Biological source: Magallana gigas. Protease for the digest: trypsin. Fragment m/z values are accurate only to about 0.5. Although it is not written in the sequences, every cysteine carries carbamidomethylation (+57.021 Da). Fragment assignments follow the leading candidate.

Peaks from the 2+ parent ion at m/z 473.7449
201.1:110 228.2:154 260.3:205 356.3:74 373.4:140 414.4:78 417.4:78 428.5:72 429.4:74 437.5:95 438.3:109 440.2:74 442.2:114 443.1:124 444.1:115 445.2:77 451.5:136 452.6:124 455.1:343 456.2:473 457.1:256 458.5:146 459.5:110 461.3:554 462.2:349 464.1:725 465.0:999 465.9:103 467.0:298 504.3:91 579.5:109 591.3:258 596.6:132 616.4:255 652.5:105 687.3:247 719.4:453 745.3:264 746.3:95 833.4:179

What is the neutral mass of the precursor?
From (m/z − 1.00728) × 2 we get 945.475 Da.

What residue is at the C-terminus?
Lysine [K].

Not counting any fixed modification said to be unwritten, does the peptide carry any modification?
No, none to report.

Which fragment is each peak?
228.2 [b2]; 260.3 [y2]; 356.3 [b3]; 417.4 [y7++]; 443.1 [b4]; 465.0 [parent-H2O++]; 504.3 [y4]; 591.3 [y5]; 687.3 [b6]; 719.4 [y6]; 833.4 [y7]

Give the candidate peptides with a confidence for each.
1. INQSEDIK: 0.99

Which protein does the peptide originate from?
Uncharacterized protein (A0A8W8KKI2), residues 200 to 207; it is shared, with other genes numbering 1.